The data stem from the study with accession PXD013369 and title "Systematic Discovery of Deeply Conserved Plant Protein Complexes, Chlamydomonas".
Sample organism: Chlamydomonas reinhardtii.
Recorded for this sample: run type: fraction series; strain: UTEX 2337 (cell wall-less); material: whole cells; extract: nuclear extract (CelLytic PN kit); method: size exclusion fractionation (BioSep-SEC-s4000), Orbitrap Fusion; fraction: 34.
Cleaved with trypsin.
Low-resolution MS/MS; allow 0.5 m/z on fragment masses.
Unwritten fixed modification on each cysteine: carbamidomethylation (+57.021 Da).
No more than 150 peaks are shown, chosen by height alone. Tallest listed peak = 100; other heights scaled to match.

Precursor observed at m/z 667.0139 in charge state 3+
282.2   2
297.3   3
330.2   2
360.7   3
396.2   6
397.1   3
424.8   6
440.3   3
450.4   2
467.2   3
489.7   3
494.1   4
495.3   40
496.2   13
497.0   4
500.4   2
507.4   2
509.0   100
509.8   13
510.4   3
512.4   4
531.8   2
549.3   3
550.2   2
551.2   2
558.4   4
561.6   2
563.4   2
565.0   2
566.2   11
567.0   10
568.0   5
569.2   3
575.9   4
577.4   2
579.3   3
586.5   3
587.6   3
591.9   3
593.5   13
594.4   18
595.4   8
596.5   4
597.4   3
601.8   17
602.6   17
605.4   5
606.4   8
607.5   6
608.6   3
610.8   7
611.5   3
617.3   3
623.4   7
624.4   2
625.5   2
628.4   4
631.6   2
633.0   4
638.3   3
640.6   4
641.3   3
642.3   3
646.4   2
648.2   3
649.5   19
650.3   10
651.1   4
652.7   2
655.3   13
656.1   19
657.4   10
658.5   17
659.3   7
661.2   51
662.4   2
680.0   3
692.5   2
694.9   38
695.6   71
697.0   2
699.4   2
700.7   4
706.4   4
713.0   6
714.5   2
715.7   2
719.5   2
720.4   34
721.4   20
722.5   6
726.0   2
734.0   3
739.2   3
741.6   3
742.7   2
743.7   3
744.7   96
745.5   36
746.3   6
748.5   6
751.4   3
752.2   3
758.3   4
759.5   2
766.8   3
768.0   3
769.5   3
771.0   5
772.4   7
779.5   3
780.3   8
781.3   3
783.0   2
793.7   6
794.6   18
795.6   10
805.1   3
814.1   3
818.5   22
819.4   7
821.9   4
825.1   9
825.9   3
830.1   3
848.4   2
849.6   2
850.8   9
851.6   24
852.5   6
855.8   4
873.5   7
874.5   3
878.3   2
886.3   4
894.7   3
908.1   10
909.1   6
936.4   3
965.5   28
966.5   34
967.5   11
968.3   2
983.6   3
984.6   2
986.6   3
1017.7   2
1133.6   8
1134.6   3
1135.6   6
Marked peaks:
623.4: y5
720.4: y6 +P
848.4: y7 +K
509.0: y9++ +PA
566.2: y10++ +D
601.8: y11++ +A
694.9: y12++ +W
744.7: y13++ +V
850.8: y15++ +NV
512.4: b5
983.6: b9
495.3: b5-NH3
594.4: b6-NH3
965.5: b9-H2O
1133.6: b11-H2O
661.2: p-H2O+++
496.2: b5-NH3 isotope
595.4: b6-NH3 isotope
624.4: y5 isotope
721.4: y6 isotope
984.6: b9 isotope
1134.6: b11-H2O isotope
Putative peptide: QGLNVVWADPAKPSTYPR (near certain, 99%)
Mods: none | Calculated monoisotopic mass: 1998.0323 Da | Precursor mass error: -6.2 ppm | Bond coverage: 9 of 17 | Precursor neutral mass: 1998.020 Da | Stretches of unproven order: Q1-L3, N4-V5, P10-A11, S14-R18